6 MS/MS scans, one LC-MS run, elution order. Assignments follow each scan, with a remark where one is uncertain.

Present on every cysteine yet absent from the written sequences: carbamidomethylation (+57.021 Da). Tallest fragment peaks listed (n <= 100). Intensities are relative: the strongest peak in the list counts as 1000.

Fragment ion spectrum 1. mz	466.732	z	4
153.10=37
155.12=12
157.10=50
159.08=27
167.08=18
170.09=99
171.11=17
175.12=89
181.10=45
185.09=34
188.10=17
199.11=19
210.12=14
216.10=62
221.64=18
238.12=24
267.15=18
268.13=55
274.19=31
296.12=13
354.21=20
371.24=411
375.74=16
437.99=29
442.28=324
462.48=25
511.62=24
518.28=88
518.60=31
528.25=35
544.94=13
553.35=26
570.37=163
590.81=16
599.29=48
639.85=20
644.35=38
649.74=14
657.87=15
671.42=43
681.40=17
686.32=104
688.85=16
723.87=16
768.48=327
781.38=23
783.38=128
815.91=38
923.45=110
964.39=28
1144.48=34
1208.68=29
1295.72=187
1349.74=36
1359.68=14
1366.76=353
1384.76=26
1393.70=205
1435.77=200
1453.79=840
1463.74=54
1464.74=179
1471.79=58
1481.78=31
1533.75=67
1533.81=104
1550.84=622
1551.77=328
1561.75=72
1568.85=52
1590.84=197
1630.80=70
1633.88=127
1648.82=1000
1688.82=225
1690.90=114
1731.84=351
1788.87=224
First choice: GGTPSASTRNS[Phospho]PTKAPVR 65%; GGTPSAS[Phospho]TRNSPTKAPVR 15%; GGTPSAST[Phospho]RNSPTKAPVR 15%
Same sequence; the site is what is uncertain.
Precursor neutral mass: 1862.899 Da
Assigned peaks (first sequence): 157.10 (internal PS-CO) | 159.08 (internal GT) | 167.08 (internal PS-H2O) | 171.11 (internal TP-CO) | 175.12 (y1+) | 181.10 (internal TP-H2O) | 185.09 (internal PS) | 188.10 (a3+) | 199.11 (internal TP) | 216.10 (b3+) | 221.64 (y4++) | 274.19 (y2+) | 354.21 (y3-NH3+) | 371.24 (y3+) | 375.74 (y7-H2O++) | 442.28 (y4+) | 462.48 (p-NH3++++) | 553.35 (y5-NH3+) | 570.37 (y5+) | 671.42 (y6+) | 723.87 (y13-H2O++) | 768.48 (y7+) | 815.91 (y15-H2O++) | 1208.68 (y11-H3PO4+) | 1295.72 (y12-H3PO4+) | 1366.76 (y13-H3PO4+) | 1393.70 (y12+) | 1453.79 (y14-H3PO4+) | 1464.74 (y13+) | 1533.75 (y14-H2O+) | 1550.84 (y15-H3PO4+) | 1551.77 (y14+) | 1630.80 (y15-H2O+) | 1648.82 (y15+) | 1788.87 (y17-H2O+)

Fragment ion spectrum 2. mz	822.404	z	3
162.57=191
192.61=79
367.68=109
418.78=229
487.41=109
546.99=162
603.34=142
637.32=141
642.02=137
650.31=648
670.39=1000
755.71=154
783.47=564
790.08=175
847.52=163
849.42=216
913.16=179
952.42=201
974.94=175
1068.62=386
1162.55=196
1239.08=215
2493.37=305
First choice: LSSESQHGGS[Phospho]PIHWVLPAGINAK 35%; LS[Phospho]SESQHGGSPIHWVLPAGINAK 10%; LSSES[Phospho]QHGGSPIHWVLPAGINAK 5%; LSS[Phospho]ESQHGGSPIHWVLPAGINAK 5%
Same sequence; the site is what is uncertain.
Precursor neutral mass: 2464.190 Da
Assigned peaks (first sequence): 603.34 (y11++) | 650.31 (b13-H3PO4++) | 670.39 (y7+) | 783.47 (y8+) | 849.42 (b16-H3PO4++) | 952.42 (b10-H3PO4+) | 1068.62 (y10+) | 1162.55 (b12-H3PO4+)

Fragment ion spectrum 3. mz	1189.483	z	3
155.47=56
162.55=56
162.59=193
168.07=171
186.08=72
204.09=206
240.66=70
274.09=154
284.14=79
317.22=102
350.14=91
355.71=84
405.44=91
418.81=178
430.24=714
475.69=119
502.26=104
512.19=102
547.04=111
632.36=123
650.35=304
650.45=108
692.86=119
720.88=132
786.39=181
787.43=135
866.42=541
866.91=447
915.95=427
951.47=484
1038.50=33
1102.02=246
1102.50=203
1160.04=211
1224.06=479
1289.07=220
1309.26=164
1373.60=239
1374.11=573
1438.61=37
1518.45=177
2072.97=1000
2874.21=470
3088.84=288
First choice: FSDEDES[Phospho]TEEDEGDAVCMGGAGSRPLSVEPWK 65%; FSDEDEST[Phospho]EEDEGDAVCMGGAGSRPLSVEPWK 20%
Same sequence; the site is what is uncertain.
Precursor neutral mass: 3565.427 Da
Assigned peaks (first sequence): 350.14 (b3+) | 430.24 (y3+) | 720.88 (y14++) | 786.39 (y15++) | 866.42 (y16++) | 915.95 (y17++) | 951.47 (y18++) | 1102.02 (y21++) | 1224.06 (y23++) | 1373.60 (y26-H3PO4++)

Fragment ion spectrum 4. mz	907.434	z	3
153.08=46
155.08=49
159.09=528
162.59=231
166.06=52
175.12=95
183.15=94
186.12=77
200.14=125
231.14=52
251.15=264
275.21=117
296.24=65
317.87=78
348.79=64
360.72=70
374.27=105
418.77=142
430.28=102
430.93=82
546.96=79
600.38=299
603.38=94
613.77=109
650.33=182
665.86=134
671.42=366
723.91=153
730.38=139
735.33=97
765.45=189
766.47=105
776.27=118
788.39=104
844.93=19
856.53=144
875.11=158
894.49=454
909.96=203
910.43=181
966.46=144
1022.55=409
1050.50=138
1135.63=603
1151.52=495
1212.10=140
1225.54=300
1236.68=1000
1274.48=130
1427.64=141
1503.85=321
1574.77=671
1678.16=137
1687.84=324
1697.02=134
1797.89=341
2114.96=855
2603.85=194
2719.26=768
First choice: AKS[Phospho]MDSSDLSDGPITLQEYLDVKK 35%; AKSMDS[Phospho]SDLSDGPITLQEYLDVKK 20%; AKSMDSS[Phospho]DLSDGPITLQEYLDVKK 20%; AKSMDSSDLS[Phospho]DGPITLQEYLDVKK 10%
Same sequence; the site is what is uncertain.
Precursor neutral mass: 2719.280 Da
Assigned peaks (first sequence): 200.14 (b2+) | 275.21 (y2+) | 374.27 (y3+) | 723.91 (y12++) | 765.45 (y6+) | 844.93 (y15-NH3++) | 894.49 (y7+) | 1022.55 (y8+) | 1135.63 (y9+) | 1212.10 (y22-H3PO4++) | 1236.68 (y10+) | 1274.48 (b12+) | 1503.85 (y13+)

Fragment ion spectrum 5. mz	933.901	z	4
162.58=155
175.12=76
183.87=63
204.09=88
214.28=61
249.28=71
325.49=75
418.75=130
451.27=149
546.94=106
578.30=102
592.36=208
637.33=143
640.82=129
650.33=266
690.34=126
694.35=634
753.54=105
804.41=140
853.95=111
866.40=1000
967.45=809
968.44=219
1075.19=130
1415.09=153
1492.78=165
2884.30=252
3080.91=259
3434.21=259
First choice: HKLNVPETMTEVLDVS[Phospho]DEEGDDTMTGDGGEYLR 55%; HKLNVPETMTEVLDVSDEEGDDT[Phospho]MTGDGGEYLR 35%
Same sequence; the site is what is uncertain.
Precursor neutral mass: 3731.575 Da
Assigned peaks (first sequence): 175.12 (y1+) | 451.27 (y3+) | 592.36 (b5+) | 637.33 (y5+) | 640.82 (b11++) | 690.34 (b12++) | 694.35 (y6+) | 804.41 (b14++) | 853.95 (b15++) | 866.40 (y8+) | 967.45 (y9+) | 1492.78 (b13+)

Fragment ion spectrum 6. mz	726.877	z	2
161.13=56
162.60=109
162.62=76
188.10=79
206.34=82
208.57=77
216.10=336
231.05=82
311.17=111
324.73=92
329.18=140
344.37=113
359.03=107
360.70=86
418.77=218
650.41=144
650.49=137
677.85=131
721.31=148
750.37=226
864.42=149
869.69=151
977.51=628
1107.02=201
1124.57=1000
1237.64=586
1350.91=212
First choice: NTLFNLNNFLDK 90%
PTMs: none
Monoisotopic mass: 1451.7409 Da
Precursor neutral mass: 1451.739 Da
Assigned peaks: 188.10 (a2+) | 216.10 (b2+) | 311.17 (b3-H2O+) | 329.18 (b3+) | 750.37 (y6+) | 977.51 (y8+) | 1124.57 (y9+) | 1237.64 (y10+)

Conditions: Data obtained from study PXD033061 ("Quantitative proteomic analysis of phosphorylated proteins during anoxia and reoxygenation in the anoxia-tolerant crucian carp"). Sample origin: Carassius carassius. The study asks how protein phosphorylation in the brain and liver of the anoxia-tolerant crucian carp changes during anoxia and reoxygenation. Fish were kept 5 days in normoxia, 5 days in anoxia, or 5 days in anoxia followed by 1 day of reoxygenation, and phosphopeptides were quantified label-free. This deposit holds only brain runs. Brain tissue lysed, acetone-precipitated, reduced, alkylated and trypsin-digested; phosphopeptides enriched on TiO2; nano-LC C18 50 cm, 180 min gradient; Q Exactive data-dependent top-10 HCD, label-free quantitation. Recorded for this sample: material: brain; extract: phosphopeptides (TiO2 enrichment). Peptides were generated by digestion with trypsin. Instrument | Q Exactive.